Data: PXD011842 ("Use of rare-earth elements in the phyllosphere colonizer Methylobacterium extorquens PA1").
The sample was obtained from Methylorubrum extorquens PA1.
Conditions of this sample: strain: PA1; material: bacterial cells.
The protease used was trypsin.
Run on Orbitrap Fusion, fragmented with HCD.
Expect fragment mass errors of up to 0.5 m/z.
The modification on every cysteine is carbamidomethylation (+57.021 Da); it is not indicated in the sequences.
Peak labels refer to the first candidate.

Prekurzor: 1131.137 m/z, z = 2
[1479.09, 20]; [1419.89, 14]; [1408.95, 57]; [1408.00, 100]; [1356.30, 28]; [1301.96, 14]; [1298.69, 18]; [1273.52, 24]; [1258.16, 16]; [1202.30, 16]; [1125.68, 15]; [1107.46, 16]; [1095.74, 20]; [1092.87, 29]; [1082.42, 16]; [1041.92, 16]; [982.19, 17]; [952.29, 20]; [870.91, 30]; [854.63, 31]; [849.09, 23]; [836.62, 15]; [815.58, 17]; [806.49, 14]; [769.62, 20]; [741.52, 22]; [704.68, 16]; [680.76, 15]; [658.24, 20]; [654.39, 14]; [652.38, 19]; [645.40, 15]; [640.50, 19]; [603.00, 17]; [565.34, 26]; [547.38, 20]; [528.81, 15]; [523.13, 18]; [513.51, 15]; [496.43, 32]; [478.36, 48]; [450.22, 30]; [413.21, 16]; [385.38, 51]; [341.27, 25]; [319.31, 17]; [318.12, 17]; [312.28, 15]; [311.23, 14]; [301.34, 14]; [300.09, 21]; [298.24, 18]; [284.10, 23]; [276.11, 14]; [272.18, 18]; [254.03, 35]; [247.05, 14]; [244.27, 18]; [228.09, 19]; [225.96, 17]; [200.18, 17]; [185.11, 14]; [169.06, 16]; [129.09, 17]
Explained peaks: 385.38 is y3 | 478.36 is b5-H2O | 496.43 is b5 | 513.51 is y4 | 652.38 is b7-H2O | 704.68 is y14++ | 836.62 is b9-H2O | 854.63 is b9 | 1092.87 is y11 | 1408.00 is y14 | 1408.95 is y14 iso1 | 1479.09 is y15
Rank 1: ELGPVSSLAPAFPGAAVALQPLR (probable)
Modifications: none
Elemental formula: C104H169N27O29
Monoisotopic mass: 2260.2580 Da
Intensity explained: 31%
Bonds covered: 6 of 22
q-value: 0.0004
From protein: Nitronate monooxygenase (TK0001_0463, A0A2N9AI67)
Measured neutral mass: 2260.259 Da
Residues whose order the peaks leave open: E1-V5, S6-L8, P10-F12, P13-L19, P21-R23